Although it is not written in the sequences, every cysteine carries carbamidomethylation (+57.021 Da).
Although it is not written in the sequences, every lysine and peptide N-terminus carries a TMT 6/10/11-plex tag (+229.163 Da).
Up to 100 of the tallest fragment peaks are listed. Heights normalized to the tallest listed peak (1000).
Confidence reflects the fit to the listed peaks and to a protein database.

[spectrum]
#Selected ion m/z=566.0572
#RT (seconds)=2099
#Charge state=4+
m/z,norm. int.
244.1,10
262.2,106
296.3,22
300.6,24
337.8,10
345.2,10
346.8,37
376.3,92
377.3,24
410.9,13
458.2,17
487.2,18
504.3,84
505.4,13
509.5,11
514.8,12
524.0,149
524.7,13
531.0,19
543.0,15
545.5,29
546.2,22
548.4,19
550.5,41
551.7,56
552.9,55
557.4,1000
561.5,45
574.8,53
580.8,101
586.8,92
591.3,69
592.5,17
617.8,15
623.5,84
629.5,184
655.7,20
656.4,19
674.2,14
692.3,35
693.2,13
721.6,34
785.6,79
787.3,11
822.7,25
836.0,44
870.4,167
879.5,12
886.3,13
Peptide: RVDHTTVTGNMQTSQK 0.99
Formula: C88[13C]8H163N27[15N]2O31S | Monoisotopic mass: 2260.2000 Da | Precursor error: -0.1 ppm | Matched intensity: 74% | Backbone bonds with an ion: 6 of 15 | From protein: G protein-regulated inducer of neurite outgrowth 1 (Gprin1, Q3UNH4) | Position in protein: 404-419 | Organism: Mus musculus | Neutral mass: 2260.200 Da | Order taken from the database: R1-D3, H4-M11
Annotation: 557.4 = b13^3+, 629.5 = b15^3+, 870.4 = b14-H2O^2+, 524.0 = b12^3+, 580.8 = b14-H2O^3+, 376.3 = y1, 586.8 = b14^3+, 504.3 = y2, 785.6 = b12^2+, 591.3 = y3, 836.0 = b13^2+, 346.8 = y4^2+, 692.3 = y4, 721.6 = b11^2+, 300.6 = b3^2+, 377.3 = y1 iso1, 296.3 = y3^2+, 592.5 = y3 iso1, 505.4 = y2 iso1, 693.2 = y4 iso1

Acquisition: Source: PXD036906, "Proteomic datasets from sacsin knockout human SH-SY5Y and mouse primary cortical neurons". The sample derives from Mus musculus. Protease for the digest: trypsin. Fragmentation was done with CID. Low-resolution MS/MS; allow 0.5 m/z on fragment masses.